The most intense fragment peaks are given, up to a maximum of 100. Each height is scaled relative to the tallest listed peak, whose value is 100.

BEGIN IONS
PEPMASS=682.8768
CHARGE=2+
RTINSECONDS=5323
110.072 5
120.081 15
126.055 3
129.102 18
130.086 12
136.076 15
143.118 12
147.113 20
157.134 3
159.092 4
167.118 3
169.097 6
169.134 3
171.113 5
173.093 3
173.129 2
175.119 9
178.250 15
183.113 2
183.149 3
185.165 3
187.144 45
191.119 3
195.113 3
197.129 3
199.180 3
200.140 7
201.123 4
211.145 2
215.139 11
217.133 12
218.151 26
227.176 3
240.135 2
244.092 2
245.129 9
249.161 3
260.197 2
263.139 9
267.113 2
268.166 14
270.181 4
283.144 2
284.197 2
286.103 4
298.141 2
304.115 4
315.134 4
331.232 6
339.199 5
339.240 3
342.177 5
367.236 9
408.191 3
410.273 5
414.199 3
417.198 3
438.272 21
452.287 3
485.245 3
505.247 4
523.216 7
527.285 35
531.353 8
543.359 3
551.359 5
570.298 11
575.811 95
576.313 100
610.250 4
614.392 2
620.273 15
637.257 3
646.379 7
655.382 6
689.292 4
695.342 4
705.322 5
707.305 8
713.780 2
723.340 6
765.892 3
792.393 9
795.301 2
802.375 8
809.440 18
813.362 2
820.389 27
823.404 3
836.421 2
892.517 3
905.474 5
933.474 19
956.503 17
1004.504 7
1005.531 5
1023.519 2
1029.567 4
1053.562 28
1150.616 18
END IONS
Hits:
1) TIPPFYDSLIAK 99%
Modifications: none
Molecular formula: C66H101N13O18
Error: +0.2 ppm
Cleavages seen: 9 of 11
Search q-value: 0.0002
Residues the ladder does not order: T1-I2, S8-L9
Annotation: 147.113 = y1, 218.151 = y2, 331.232 = y3, 531.353 = y5, 646.379 = y6, 809.440 = y7, 956.503 = y8, 1053.562 = y9, 527.285 = y9++, 1150.616 = y10, 575.811 = y10++, 215.139 = b2, 129.102 = y1-H2O, 130.086 = y1-NH3, 200.140 = y2-H2O, 201.123 = y2-NH3, 197.129 = b2-H2O, 187.144 = a2, 284.197 = a3, 167.118 = internal-PP-CO, 183.149 = internal-IP-CO, 195.113 = internal-PP, 199.180 = internal-LI-CO, 211.145 = internal-IP, 217.133 = internal-PF-CO, 227.176 = internal-LI, 245.129 = internal-PF, 408.191 = internal-PFY, 505.247 = internal-PPFY, 523.216 = internal-PFYD, 610.250 = internal-PFYDS, 620.273 = internal-PPFYD, 707.305 = internal-PPFYDS, 723.340 = internal-PFYDSL, 120.081 = immonium F, 136.076 = immonium Y, 576.313 = y10++ isotope

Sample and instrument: Sampled organism(s): Moorella thermoacetica ATCC 39073. Recorded for this sample: strain: ATCC 39073. Digested with trypsin. Acquisition: HCD on Orbitrap Fusion Lumos.